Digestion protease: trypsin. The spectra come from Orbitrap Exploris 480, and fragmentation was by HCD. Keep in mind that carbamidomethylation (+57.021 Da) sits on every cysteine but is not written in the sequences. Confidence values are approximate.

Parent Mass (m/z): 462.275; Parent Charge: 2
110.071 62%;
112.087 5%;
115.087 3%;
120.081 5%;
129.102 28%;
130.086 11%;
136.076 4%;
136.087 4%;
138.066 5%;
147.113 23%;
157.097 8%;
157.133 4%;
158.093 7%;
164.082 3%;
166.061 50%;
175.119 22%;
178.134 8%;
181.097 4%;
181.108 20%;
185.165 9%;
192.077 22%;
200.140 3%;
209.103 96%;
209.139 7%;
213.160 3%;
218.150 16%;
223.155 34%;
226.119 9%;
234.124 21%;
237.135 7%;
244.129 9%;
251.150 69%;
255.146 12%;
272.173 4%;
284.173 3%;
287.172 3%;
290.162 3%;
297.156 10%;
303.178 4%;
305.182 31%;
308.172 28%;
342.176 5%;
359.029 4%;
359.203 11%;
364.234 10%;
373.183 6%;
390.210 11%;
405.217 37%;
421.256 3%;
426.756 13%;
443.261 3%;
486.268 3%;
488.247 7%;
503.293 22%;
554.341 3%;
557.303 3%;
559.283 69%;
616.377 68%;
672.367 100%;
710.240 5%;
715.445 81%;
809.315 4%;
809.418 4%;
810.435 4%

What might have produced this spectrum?
AHVILSGAR
Probability: 99%

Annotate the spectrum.
- 110.071: immonium H
- 112.087: immonium R-NH3
- 158.093: y1-NH3
- 175.119: y1
- 181.108: a2
- 209.103: b2
- 290.162: b3-H2O
- 303.178: y3
- 308.172: b3
- 373.183: y4-NH3
- 390.210: y4
- 421.256: b4
- 426.756: y8^2
- 486.268: y5-NH3
- 503.293: y5
- 616.377: y6
- 715.445: y7